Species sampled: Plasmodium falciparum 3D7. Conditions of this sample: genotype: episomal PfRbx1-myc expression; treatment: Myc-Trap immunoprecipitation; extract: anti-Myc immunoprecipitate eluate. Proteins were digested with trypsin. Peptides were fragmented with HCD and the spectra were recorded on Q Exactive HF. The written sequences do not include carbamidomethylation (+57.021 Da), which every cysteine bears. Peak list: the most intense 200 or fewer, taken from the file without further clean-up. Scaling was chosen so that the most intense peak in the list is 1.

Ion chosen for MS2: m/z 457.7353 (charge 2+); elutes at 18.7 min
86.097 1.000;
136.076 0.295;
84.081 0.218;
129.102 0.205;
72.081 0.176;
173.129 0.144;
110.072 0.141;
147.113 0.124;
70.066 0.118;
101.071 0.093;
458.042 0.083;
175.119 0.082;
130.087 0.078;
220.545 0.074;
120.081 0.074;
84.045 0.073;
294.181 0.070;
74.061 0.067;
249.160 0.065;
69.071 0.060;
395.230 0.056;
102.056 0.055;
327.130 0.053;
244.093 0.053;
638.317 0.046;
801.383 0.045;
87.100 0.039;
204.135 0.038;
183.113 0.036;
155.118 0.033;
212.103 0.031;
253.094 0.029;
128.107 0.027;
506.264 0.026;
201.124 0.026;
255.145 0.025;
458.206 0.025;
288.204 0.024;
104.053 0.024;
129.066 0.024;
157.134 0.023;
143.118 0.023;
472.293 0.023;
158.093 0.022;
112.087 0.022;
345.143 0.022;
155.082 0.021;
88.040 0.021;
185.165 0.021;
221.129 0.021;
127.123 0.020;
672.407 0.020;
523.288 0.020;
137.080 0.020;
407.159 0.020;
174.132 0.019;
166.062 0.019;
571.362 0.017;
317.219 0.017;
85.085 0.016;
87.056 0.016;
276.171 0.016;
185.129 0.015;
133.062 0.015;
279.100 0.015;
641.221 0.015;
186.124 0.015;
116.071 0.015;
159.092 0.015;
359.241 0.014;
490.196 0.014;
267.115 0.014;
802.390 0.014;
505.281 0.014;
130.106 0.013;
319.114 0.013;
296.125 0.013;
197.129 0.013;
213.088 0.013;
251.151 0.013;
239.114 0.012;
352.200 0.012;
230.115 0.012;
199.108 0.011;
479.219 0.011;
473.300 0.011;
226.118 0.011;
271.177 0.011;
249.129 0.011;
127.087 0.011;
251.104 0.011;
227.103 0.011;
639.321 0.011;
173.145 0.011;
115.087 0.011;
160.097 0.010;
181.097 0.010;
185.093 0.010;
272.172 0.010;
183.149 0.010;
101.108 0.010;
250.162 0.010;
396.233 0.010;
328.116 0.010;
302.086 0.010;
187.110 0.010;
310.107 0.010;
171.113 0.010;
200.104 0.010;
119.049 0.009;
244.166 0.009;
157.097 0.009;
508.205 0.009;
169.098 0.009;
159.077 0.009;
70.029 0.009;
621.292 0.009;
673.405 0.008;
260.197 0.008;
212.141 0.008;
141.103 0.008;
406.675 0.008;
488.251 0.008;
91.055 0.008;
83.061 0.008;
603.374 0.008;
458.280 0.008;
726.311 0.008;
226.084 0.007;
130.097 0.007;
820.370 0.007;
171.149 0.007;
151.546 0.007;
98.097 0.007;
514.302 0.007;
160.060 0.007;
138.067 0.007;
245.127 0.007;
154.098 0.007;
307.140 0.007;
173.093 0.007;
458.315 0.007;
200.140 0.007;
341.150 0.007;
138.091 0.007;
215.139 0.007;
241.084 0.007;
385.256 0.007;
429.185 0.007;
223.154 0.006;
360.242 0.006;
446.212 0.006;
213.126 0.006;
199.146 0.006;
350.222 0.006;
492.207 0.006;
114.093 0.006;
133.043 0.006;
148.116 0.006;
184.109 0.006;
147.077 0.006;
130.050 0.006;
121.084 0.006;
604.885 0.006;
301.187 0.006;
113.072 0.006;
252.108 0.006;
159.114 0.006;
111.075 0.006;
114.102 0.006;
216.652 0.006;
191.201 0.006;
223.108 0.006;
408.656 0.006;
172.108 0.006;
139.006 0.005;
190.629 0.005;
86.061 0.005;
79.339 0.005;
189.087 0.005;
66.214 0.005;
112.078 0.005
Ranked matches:
1. IYDQTFK - 95%
Monoisotopic mass: 913.4545 Da
Mass error: +1.7 ppm
Matched intensity: 55%
Cleavages seen: 6 of 6
Source protein: isoleucine--tRNA ligase (PF3D7_1332900, Q8IDZ9)
Organism: Plasmodium falciparum
Precursor neutral mass: 913.456 Da
Fragment matches:
* 74.061 = imm(T)
* 84.045 = imm(Q-17)
* 84.081 = imm(K-17)
* 85.085 = imm(K-17) iso1
* 86.097 = imm(L/I)
* 87.100 = imm(L/I) iso1
* 88.040 = imm(D)
* 101.071 = imm(Q)
* 101.108 = imm(K)
* 120.081 = imm(F)
* 121.084 = imm(F) iso1
* 129.102 = y(1)-18
* 130.087 = y(1)-17
* 136.076 = imm(Y)
* 137.080 = imm(Y) iso1
* 147.113 = y(1)
* 148.116 = y(1) iso1
* 212.103 = internal QT-18
* 230.115 = internal QT
* 244.093 = internal DQ
* 249.160 = a(2)
* 250.162 = a(2) iso1
* 251.104 = internal YD-28
* 276.171 = y(2)-18
* 279.100 = internal YD
* 294.181 = y(2)
* 327.130 = internal DQT-18
* 345.143 = internal DQT
* 395.230 = y(3)
* 396.233 = y(3) iso1
* 407.159 = internal YDQ
* 492.207 = internal DQTF
* 505.281 = y(4)-18
* 506.264 = y(4)-17
* 508.205 = internal YDQT
* 523.288 = y(4)
* 621.292 = b(5)
* 638.317 = y(5)
* 639.321 = y(5) iso1
* 801.383 = y(6)
* 802.390 = y(6) iso1